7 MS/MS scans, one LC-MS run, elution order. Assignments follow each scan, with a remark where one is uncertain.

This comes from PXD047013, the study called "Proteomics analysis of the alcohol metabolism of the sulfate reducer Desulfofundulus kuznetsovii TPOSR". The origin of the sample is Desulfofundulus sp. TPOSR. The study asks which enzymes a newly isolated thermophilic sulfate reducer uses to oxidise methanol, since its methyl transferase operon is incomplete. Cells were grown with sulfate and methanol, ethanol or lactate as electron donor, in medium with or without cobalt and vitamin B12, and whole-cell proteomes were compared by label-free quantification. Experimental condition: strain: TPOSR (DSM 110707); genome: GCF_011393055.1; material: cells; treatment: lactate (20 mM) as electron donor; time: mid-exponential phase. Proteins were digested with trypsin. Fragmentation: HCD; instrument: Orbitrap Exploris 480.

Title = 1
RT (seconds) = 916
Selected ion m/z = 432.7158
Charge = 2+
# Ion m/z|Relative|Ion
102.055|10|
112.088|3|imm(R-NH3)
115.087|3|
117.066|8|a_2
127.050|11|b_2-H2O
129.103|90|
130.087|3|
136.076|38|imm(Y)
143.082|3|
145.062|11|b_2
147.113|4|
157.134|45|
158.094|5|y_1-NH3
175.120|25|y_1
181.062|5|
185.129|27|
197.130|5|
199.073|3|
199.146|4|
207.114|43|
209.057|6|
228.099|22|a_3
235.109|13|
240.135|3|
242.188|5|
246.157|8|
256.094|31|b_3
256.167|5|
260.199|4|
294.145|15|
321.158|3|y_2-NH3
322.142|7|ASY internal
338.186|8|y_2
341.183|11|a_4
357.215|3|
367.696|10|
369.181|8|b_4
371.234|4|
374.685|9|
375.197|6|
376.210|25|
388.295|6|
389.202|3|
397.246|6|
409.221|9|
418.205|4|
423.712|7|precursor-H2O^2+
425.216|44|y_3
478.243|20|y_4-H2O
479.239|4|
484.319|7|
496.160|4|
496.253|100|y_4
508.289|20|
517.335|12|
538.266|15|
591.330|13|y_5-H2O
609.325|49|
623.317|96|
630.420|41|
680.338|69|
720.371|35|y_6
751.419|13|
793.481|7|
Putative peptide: GSE[-18.0106]LASYR
Estimated confidence: doubtful

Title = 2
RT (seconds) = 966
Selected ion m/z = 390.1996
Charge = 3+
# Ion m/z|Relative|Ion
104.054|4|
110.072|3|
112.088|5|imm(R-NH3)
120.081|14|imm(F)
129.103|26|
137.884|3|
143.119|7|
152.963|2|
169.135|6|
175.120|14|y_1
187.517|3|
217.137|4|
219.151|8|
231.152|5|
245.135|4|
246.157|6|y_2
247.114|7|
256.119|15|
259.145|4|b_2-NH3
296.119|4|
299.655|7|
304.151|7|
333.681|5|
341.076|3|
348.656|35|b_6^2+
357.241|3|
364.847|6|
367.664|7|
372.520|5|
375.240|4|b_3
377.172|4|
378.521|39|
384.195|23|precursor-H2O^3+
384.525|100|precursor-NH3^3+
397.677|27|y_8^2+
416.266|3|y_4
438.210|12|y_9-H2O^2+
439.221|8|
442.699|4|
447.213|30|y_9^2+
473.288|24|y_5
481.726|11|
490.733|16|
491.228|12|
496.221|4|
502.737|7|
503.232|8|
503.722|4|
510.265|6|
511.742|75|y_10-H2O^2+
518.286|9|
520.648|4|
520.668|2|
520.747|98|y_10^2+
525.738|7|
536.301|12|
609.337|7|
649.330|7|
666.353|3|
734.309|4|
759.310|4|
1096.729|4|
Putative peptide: KFVPADGGLAR and a calcium ion in place of two protons (+37.947 Da), position not fixed by the fragments
Estimated confidence: fairly confident

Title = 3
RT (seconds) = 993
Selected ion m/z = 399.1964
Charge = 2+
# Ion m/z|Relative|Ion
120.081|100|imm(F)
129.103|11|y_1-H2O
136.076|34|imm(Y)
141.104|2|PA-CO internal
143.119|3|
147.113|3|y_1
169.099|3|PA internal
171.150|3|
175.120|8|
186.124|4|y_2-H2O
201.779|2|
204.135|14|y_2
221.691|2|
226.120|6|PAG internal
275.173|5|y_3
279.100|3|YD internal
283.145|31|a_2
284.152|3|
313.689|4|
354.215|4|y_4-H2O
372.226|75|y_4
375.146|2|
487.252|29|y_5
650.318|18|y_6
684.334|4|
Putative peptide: FYDPAGK
Estimated confidence: confident
Mass error: +3.4 ppm
Share of listed intensity explained: 91%
Bond coverage: 6 of 6
Protein match: Glyoxylase, beta-lactamase superfamily II (SAMN02745219_03428, A0A1M6MG75)

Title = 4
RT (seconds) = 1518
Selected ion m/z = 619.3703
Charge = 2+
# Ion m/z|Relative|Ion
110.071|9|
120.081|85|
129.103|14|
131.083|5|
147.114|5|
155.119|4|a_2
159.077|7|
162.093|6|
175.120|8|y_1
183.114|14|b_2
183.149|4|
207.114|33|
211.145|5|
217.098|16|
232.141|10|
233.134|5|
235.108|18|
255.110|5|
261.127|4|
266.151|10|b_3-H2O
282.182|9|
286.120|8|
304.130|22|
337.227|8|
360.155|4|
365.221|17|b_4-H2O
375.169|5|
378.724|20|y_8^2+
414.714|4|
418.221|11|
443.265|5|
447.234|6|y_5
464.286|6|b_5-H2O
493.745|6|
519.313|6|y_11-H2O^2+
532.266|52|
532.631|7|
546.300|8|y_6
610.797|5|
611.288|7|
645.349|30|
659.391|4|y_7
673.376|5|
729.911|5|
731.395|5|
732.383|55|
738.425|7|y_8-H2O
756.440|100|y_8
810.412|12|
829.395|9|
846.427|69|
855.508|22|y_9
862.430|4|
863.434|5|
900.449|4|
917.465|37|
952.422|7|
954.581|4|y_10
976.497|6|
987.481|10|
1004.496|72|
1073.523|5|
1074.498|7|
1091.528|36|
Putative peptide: VT[-18.0106]TVVPIVGAGSR
Estimated confidence: tentative
Other contenders: VTT[-18.0106]VVPIVGAGSR - tentative
The site of the modification is ambiguous.

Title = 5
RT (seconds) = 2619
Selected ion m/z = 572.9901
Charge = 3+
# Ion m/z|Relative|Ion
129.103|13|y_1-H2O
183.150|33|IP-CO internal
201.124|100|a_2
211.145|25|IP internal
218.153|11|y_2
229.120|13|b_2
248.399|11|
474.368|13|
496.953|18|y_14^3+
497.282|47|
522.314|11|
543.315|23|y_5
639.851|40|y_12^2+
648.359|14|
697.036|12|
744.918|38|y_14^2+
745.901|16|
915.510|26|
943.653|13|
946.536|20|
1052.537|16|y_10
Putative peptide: DIPILITAVTDPVEAK with a sodium ion in place of a proton (+21.982 Da) (unlocalised)
Estimated confidence: tentative

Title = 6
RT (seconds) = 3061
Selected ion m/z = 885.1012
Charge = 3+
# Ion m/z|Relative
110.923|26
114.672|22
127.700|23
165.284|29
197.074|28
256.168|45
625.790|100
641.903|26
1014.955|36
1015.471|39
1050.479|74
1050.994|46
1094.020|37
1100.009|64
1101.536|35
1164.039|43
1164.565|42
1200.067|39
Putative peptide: no reliable match

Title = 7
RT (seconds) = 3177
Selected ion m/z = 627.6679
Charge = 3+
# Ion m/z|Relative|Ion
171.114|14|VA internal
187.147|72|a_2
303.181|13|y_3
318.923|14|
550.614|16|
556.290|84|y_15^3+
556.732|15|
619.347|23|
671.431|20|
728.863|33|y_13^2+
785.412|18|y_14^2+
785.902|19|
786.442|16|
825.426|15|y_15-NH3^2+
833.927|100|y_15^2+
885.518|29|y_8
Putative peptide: TLPLVAEYADILQIGAR plus a calcium ion in place of two protons (+37.947 Da), site not determined
Estimated confidence: tentative